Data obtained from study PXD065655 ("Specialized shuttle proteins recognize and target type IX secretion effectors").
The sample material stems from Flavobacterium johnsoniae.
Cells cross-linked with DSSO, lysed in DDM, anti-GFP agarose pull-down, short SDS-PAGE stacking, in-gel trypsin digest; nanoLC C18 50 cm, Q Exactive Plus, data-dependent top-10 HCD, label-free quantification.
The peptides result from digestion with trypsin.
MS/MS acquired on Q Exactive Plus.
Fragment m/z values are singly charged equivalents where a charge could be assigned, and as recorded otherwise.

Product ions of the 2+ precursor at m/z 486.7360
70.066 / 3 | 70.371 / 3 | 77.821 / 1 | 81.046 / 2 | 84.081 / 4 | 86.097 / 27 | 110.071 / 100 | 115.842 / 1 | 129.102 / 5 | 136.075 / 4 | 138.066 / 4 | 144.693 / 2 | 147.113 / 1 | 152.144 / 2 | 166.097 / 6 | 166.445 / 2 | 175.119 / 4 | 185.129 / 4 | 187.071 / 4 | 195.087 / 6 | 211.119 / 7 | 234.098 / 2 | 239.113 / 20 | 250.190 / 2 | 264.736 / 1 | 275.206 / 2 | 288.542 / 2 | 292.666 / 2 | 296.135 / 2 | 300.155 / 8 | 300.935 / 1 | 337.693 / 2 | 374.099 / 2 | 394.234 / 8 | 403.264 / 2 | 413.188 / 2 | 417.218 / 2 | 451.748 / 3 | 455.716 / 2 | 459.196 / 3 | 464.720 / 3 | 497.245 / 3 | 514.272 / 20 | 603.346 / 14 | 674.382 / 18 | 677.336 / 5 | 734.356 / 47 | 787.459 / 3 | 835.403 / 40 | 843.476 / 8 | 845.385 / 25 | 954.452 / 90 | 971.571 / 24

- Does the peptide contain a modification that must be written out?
  Nope.

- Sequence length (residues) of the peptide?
  The peptide has 9 residues.

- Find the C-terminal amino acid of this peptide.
  Arginine, written R.

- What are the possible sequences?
  * HTGYPGGQR (99%)

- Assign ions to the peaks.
    175.119 y1
  417.218 y4
  514.272 y5
  677.336 y6
  734.356 y7
  835.403 y8
  239.113 b2
  296.135 b3
  459.196 b4
  497.245 y5-NH3
  211.119 a2
  70.066 Imm-P
  110.071 Imm-H
  136.075 Imm-Y

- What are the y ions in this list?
  y1, y4, y5, y6, y7 and y8.